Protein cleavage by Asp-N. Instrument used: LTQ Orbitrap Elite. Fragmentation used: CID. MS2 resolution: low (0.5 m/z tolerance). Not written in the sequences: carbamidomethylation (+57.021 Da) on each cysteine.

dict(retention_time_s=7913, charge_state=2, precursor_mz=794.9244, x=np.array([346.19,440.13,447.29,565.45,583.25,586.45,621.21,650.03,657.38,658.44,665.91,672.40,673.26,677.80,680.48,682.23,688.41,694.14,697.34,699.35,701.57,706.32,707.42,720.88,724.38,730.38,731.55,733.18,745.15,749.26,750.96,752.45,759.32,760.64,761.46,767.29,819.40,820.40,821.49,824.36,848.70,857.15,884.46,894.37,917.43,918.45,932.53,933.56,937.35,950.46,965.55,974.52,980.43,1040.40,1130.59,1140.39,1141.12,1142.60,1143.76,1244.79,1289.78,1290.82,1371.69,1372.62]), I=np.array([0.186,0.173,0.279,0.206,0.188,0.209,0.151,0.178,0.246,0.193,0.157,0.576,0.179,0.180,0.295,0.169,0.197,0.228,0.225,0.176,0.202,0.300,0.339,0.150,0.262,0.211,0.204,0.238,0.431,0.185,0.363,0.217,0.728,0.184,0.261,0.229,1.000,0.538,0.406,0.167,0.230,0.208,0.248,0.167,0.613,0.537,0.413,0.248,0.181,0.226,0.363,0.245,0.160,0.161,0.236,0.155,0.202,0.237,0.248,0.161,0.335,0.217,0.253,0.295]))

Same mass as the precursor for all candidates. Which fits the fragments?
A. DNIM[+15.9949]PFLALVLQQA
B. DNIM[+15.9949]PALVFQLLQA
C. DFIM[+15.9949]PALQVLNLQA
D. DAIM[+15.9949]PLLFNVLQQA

It's D: DAIM[+15.9949]PLLFNVLQQA.

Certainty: high, 99%
Peak assignments: 346.19 y(3), 447.29 b(4), 657.38 b(6), 672.40 y(6), 673.26 y(6) M+1, 752.45 b(7)-H2O, 819.40 y(7), 820.40 y(7) M+1, 917.43 b(8), 932.53 y(8), 933.56 y(8) M+1, 1130.59 b(10), 1142.60 y(10), 1289.78 y(11), 1290.82 y(11) M+1, 1371.69 b(12)